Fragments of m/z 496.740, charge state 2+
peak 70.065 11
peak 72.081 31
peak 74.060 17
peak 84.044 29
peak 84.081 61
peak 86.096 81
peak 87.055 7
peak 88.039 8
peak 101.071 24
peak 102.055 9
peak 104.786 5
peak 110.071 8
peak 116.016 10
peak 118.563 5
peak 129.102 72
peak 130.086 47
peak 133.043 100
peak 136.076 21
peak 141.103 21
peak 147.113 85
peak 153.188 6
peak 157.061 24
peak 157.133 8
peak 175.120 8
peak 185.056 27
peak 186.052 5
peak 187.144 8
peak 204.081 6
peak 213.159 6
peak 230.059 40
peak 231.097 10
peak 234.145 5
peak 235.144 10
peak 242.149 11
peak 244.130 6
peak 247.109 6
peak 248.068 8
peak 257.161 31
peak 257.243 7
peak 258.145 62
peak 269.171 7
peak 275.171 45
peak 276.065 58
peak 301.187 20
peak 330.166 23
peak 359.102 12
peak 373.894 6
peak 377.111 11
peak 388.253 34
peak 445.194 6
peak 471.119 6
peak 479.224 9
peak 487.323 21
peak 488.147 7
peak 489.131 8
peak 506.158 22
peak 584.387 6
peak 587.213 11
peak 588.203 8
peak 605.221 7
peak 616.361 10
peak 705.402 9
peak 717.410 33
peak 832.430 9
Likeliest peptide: C[Carbamidomethyl]DTEVIQK (99%)
Modified residues: carbamidomethylation on C1; Molecular formula: C40H69N11O16S; Monoisotopic mass: 991.4644 Da; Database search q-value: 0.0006; Taxon: Helicobacter pylori; Precursor neutral mass: 991.465 Da
Interpreted peaks:
ion	m/z
a1	133.043
y1	147.113
imm L/I	86.096
y1-H2O	129.102
y2-NH3	258.145
imm K-NH3	84.081
b2	276.065
y1-NH3	130.086
y2	275.171
y3	388.253
y6	717.410
y2-H2O	257.161
imm V	72.081
imm E-H2O	84.044
imm Q	101.071
internal TEV	330.166
b4	506.158
y4	487.323
imm T	74.060
b3-H2O	359.102
internal IQ	242.149
b5-H2O	587.213
b3	377.111
internal TE	231.097
y5	616.361
imm E	102.055
y7	832.430
a2	248.068
imm D	88.039
b5	605.221
b4-H2O	488.147
internal VI	213.159
internal DTEV	445.194

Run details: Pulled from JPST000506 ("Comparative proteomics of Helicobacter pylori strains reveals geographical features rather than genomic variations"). Experimental condition: organism: Helicobacter pylori. The peptides come from proteins digested with trypsin.